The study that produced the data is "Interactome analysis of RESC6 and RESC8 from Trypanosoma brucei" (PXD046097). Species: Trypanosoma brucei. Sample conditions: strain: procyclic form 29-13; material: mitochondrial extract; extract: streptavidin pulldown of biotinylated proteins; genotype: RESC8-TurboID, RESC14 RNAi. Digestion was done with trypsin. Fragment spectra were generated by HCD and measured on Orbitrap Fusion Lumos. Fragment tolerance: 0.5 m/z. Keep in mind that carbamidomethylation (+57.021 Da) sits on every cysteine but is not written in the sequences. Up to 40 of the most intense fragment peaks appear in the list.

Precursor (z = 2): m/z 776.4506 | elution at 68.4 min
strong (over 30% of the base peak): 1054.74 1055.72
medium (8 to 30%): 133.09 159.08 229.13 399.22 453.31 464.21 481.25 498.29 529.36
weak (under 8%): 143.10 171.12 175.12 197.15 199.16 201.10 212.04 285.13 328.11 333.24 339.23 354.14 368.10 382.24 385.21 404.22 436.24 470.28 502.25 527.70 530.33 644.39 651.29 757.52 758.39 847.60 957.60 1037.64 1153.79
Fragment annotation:
a2: 143.10
b2: 171.12
y1: 175.12
b3: 285.13
b4-17: 382.24
b4: 399.22
a5: 470.28
b5-17: 481.25
b5: 498.29
y4: 529.36
y4 iso1: 530.33
y5: 644.39
y6: 757.52
y8: 957.60
y9-17: 1037.64
y9: 1054.74
y9 iso1: 1055.72
y10: 1153.79
Proposed sequence: GLNNVPSLLDLQIR - very strong
Mods: none; Monoisotopic mass: 1550.8780 Da; Precursor mass error: +5.5 ppm; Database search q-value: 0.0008; Protein: Leucine-rich repeat protein (LRRP) (Tb11.01.8640, Q380Z8); Order taken from the database: G1-L2, S7-L8, L11-I13